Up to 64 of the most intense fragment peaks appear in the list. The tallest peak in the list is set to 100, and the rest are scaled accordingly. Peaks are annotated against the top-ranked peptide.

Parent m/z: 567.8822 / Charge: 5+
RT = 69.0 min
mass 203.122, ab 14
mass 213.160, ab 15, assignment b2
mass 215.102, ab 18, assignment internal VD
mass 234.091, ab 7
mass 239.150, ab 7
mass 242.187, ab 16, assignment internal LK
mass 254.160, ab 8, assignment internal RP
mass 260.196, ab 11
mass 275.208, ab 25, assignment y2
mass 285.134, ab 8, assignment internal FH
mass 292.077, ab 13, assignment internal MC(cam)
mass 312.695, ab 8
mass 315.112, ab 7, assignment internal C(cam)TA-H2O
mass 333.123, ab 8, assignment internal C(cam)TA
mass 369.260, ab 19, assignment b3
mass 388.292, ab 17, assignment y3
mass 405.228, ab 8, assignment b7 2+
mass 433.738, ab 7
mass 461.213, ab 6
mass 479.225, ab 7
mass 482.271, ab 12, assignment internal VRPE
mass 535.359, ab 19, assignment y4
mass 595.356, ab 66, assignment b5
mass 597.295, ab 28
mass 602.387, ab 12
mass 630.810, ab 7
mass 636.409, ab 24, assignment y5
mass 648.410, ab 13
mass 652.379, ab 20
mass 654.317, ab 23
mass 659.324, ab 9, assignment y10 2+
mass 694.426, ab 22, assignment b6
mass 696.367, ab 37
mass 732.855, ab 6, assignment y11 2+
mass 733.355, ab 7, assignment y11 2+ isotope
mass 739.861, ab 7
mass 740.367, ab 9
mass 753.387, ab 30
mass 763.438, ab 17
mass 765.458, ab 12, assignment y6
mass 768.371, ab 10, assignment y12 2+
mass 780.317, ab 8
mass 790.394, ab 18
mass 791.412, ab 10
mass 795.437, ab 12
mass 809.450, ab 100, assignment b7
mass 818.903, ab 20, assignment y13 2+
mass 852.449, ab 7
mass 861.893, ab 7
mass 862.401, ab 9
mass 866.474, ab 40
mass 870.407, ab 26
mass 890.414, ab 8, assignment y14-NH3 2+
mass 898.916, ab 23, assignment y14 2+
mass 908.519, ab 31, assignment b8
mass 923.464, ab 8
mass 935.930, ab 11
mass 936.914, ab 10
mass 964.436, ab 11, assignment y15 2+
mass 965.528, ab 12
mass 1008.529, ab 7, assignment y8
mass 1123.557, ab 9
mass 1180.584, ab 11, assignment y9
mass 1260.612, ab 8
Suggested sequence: LVRPEVDVMC(cam)TAFHD(cam)NEETFLKK - long shot, 30%; or LVRPEVDVMC(cam)TAFH(cam)DNEETFLKK - long shot, 30%; or something else - toss-up, 40%
Precursor neutral mass: 2834.375 Da

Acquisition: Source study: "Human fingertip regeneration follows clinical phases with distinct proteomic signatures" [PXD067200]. Origin (species): Homo sapiens. Proteolytic enzyme: trypsin. Instrument used: Q Exactive HF.